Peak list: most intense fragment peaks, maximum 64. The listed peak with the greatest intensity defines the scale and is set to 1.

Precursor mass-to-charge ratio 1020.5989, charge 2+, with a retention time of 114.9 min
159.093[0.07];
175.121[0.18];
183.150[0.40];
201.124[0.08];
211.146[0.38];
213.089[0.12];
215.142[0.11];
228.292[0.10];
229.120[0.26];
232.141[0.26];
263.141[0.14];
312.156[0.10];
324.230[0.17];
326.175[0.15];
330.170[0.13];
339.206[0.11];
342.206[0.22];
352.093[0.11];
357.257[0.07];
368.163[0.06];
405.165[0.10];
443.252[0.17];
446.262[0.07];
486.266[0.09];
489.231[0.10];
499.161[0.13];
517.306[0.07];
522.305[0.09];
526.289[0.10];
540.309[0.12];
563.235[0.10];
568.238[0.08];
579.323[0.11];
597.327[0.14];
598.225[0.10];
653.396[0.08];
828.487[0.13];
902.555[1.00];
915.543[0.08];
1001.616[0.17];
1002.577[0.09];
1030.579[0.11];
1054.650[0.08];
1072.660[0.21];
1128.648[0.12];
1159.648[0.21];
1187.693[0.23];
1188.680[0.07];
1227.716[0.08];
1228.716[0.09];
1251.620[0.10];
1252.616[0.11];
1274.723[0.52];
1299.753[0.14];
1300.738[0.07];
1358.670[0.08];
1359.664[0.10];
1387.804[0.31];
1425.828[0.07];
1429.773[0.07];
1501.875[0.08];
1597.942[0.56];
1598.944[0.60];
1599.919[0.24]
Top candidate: IDLTPILSDAVPILGSFLR (confidence 99%)
Modifications: none; Chemical formula: C95H158N22O27; Calculated mass: 2039.1667 Da; Precursor error: +8.1 ppm; Intensity explained: 62%; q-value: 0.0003; Protein: TATA-binding protein interacting (TIP20) domain-containing protein (A0A8R2GDZ6); Species: Bombyx mori; Measured neutral mass: 2039.183 Da; Residues the ladder does not order: I1-D2, P12-L14, S16-L18
Explained peaks: 175.121 -> y1, 522.305 -> y4, 579.323 -> y5, 902.555 -> y8, 1001.616 -> y9, 1072.660 -> y10, 1187.693 -> y11, 1274.723 -> y12, 1387.804 -> y13, 1597.942 -> y15, 229.120 -> b2, 342.206 -> b3, 443.252 -> b4, 540.309 -> b5, 653.396 -> b6, 1054.650 -> y10-H2O, 201.124 -> a2, 183.150 -> internal-PI-CO, 211.146 -> internal-PI, 215.142 -> internal-LT, 312.156 -> internal-DLT-H2O, 324.230 -> internal-PIL, 330.170 -> internal-DLT, 526.289 -> internal-PILSD, 597.327 -> internal-PILSDA, 1598.944 -> y15 iso1

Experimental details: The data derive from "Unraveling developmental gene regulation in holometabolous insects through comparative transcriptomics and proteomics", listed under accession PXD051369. Organism(s): Bombyx mori. Conditions of this sample: material: whole animal; time: egg, freshly laid (white); stage: egg. Proteolysis: trypsin. Note that the data were acquired on Orbitrap Exploris 480 with HCD fragmentation.